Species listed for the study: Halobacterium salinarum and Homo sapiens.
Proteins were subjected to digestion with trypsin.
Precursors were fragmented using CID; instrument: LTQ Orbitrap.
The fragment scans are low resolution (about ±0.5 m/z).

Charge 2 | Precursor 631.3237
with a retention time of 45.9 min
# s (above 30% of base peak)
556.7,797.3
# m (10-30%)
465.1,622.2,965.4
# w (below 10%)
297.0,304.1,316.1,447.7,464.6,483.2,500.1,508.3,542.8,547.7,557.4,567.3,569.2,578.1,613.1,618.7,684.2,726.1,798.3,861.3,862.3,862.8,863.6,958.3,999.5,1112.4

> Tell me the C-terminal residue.
Methionine, written M.

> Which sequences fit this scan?
RFPPADLPAFM
Assignment confidence: 0.99

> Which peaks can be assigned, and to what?
297.0 y2, 304.1 b2, 465.1 y4, 483.2 b9²⁺, 547.7 b10-H2O²⁺, 556.7 b10²⁺, 569.2 b5, 578.1 y5, 622.2 prec-H2O²⁺, 684.2 b6, 797.3 b7, 798.3 b7+i, 958.3 y9, 965.4 b9, 1112.4 b10

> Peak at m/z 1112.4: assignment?
m/z 1112.4 = b10; the first 10 residues (RFPPADLPAF), charge 1+.

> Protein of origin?
Putative heme-binding protein VNG_2021C (VNG_2021C, Q9HNN4, Halobacterium salinarum), residues 242 to 252.

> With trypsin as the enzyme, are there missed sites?
1, on the C-terminal side of R1.